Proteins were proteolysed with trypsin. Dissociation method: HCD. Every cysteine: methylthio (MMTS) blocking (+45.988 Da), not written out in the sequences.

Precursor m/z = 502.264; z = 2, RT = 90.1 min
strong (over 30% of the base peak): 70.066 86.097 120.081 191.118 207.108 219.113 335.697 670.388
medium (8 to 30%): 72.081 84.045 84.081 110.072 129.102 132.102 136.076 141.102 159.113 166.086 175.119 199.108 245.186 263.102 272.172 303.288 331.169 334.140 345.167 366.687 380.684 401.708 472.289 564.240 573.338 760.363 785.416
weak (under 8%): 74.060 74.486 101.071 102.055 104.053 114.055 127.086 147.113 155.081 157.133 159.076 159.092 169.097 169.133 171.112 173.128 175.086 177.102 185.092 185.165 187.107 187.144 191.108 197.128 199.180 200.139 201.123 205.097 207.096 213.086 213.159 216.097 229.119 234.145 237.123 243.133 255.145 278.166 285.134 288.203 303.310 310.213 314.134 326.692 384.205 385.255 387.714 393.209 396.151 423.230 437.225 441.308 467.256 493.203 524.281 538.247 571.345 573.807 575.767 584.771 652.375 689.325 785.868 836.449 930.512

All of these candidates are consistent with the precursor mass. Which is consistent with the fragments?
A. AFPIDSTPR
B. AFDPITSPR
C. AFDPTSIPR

AFDPTSIPR, listed as C.

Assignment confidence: 99%
Assigned peaks: 670.388 y6, 120.081 imm. F, 86.097 imm. L/I, 191.118 a2, 70.066 imm. P, 335.697 y6^2, 219.113 b2, 785.416 y7, 472.289 y4, 573.338 y5, 263.102 int. FD, 175.119 y1, 334.140 b3, 272.172 y2, 199.108 int. PT, 385.255 y3, 201.123 int. SI, 652.375 y6-H2O, 185.092 int. DP-CO, 384.205 y7-H2O^2, 393.209 y7^2, 171.112 int. PT-CO, 278.166 y5-H2O^2, 74.060 imm. T, 255.145 y2-NH3, 213.086 int. DP, 173.128 int. SI-CO, 314.134 int. DPT, 326.692 y6-H2O^2